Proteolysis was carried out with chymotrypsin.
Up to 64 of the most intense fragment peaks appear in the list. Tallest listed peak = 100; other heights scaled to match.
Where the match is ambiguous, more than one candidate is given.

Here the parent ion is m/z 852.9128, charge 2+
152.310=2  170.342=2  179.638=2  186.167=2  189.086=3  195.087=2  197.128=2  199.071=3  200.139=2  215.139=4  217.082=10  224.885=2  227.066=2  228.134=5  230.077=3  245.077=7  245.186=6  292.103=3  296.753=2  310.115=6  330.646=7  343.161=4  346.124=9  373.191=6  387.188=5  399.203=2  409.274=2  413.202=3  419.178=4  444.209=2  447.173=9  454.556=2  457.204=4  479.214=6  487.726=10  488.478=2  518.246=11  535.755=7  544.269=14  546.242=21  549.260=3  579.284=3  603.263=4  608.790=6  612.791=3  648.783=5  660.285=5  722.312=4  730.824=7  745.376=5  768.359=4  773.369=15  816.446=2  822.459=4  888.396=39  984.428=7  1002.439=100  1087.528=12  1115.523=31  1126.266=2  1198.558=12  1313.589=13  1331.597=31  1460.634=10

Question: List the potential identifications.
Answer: HGDHVGGIDNITDEIL 0.99

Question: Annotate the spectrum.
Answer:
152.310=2 [n/a]  170.342=2 [n/a]  179.638=2 [n/a]  186.167=2 [n/a]  189.086=3 [TD-CO internal]  195.087=2 [b2]  197.128=2 [IT-H2O internal]  199.071=3 [TD-H2O internal]  200.139=2 [NI-CO internal]  215.139=4 [IT internal]  217.082=10 [TD internal]  224.885=2 [n/a]  227.066=2 [DE-H2O internal]  228.134=5 [NI internal]  230.077=3 [DN internal]  245.077=7 [DE internal]  245.186=6 [y2]  292.103=3 [b3-H2O]  296.753=2 [n/a]  310.115=6 [b3]  330.646=7 [n/a]  343.161=4 [IDN internal]  346.124=9 [TDE internal]  373.191=6 [n/a]  387.188=5 [b8^2]  399.203=2 [n/a]  409.274=2 [n/a]  413.202=3 [n/a]  419.178=4 [a4]  444.209=2 [DNIT internal]  447.173=9 [b4]  454.556=2 [n/a]  457.204=4 [n/a]  479.214=6 [n/a]  487.726=10 [n/a]  488.478=2 [n/a]  518.246=11 [a5]  535.755=7 [n/a]  544.269=14 [n/a]  546.242=21 [b5]  549.260=3 [b11-H2O^2]  579.284=3 [n/a]  603.263=4 [b6]  608.790=6 [b12^2]  612.791=3 [n/a]  648.783=5 [n/a]  660.285=5 [b7]  722.312=4 [b14-NH3^2]  730.824=7 [b14^2]  745.376=5 [a8]  768.359=4 [n/a]  773.369=15 [b8]  816.446=2 [n/a]  822.459=4 [n/a]  888.396=39 [b9]  984.428=7 [b10-H2O]  1002.439=100 [b10]  1087.528=12 [a11]  1115.523=31 [b11]  1126.266=2 [n/a]  1198.558=12 [b12-H2O]  1313.589=13 [b13-H2O]  1331.597=31 [b13]  1460.634=10 [b14]

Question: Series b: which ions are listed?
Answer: b2, b3, b4, b5, b6, b7, b8, b9, b10, b11, b12, b13 and b14.

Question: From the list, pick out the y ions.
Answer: y2.